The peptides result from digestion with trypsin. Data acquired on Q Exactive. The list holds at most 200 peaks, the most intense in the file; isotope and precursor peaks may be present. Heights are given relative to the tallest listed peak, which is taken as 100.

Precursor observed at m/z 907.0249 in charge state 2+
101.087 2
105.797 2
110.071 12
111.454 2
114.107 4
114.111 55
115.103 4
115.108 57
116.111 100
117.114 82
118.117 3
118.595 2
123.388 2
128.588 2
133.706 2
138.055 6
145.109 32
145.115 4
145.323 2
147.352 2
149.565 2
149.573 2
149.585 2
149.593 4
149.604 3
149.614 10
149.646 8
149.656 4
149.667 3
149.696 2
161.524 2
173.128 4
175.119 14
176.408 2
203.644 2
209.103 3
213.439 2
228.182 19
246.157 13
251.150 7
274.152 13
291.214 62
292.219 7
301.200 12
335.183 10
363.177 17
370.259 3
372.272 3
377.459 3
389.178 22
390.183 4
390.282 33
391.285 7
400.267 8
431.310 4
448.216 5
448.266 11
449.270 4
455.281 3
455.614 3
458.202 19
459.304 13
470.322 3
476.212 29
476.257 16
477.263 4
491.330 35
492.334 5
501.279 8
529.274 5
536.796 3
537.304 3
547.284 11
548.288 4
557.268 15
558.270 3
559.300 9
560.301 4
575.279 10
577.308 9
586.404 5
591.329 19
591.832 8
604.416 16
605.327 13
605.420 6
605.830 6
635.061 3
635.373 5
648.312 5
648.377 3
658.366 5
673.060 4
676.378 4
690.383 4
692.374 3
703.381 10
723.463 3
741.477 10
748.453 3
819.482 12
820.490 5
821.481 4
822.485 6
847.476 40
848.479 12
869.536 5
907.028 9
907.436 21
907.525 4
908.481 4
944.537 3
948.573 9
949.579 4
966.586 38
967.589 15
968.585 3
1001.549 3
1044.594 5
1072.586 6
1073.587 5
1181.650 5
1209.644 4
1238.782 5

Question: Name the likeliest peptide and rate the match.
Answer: {"(itraq4)-EDSVK(itraq4)PGAHLTVK(itraq4)": "highly likely"}

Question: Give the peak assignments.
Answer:
291.214 → y1+
390.282 → y2+
491.330 → y3+
604.416 → y4+
741.477 → y5+
869.536 → y7+
966.586 → y8+
1238.782 → y9+
274.152 → b1+
389.178 → b2+
476.212 → b3+
575.279 → b4+
847.476 → b5+
944.537 → b6+
1001.549 → b7+
501.279 → b7++
1072.586 → b8+
536.796 → b8++
1209.644 → b9+
605.327 → b9++
372.272 → y2-H2O+
586.404 → y4-H2O+
723.463 → y5-H2O+
948.573 → y8-H2O+
458.202 → b3-H2O+
557.268 → b4-H2O+
703.381 → b11-H2O++
246.157 → a1+
448.216 → a3+
547.284 → a4+
819.482 → a5+
1044.594 → a8+
1181.650 → a9+
907.028 → parent++
209.103 → int. AH
251.150 → int. HL
363.177 → int. PGAH
370.259 → int. K(itraq4)P
459.304 → int. SVK(itraq4)
577.308 → int. PGAHLT
110.071 → imm(H)
145.109 → intact tag
114.107 → reporter
114.111 → reporter
115.103 → reporter
115.108 → reporter
116.111 → reporter
117.114 → reporter
118.117 → reporter 13C
292.219 → y1+ 13C
390.183 → b2+ 13C
391.285 → y2+ 13C
492.334 → y3+ 13C
548.288 → a4+ 13C
558.270 → b4-H2O+ 13C
605.420 → y4+ 13C
605.830 → b9++ 13C
820.490 → a5+ 13C
848.479 → b5+ 13C
907.525 → parent++ 13C
949.579 → y8-H2O+ 13C
967.589 → y8+ 13C
968.585 → y8+ 13C2
1073.587 → b8+ 13C

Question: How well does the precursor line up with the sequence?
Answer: m/z calculated: 907.0308. Resulting error: -6.5 ppm.

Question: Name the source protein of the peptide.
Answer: Heterogeneous nuclear ribonucleoprotein A3 (Hnrnpa3, Q8BG05), residues 114 to 126 (other genes whose proteins hold it: 1).